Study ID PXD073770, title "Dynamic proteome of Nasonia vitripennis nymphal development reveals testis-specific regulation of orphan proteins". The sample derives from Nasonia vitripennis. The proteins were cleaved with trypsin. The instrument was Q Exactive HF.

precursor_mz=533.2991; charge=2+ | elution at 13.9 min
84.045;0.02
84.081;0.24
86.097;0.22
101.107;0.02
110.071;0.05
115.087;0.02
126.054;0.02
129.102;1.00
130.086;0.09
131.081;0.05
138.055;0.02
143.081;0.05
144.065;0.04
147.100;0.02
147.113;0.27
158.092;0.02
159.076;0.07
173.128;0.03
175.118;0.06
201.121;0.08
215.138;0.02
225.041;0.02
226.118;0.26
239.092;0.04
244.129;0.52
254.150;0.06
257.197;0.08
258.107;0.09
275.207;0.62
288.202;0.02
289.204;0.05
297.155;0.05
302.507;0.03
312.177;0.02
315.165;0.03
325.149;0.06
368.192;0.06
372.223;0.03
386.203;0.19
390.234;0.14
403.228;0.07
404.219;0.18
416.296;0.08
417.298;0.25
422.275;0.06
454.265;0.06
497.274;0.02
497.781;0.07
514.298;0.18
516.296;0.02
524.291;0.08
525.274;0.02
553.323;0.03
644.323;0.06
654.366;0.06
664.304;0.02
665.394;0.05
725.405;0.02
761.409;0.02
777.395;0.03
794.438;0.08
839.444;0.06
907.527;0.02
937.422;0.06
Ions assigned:
147.113 y1 +K
275.207 y2 +K
422.275 y3 +F
665.394 y5 +KD
794.438 y6 +E
907.527 y7 +I
454.265 y7^2+
497.781 y8^2+ +S
159.076 b2 +AS
644.323 b6
129.102 y1-18
130.086 y1-17
257.197 y2-18
254.150 b3-18
131.081 a2
524.291 precursor-18^2+
84.045 immonium E-18
84.081 immonium K-17
86.097 immonium L/I
101.107 immonium K
Rank 1: ASIEKDFKK (99%)
PTMs: none
Elemental formula: C48H80N12O15
Calculated monoisotopic mass: 1064.5866 Da
Explained intensity: 51%
Protein: 60S ribosomal protein L3 (A0A7M7HF12)
Location: 131-139
Protein's organism: Nasonia vitripennis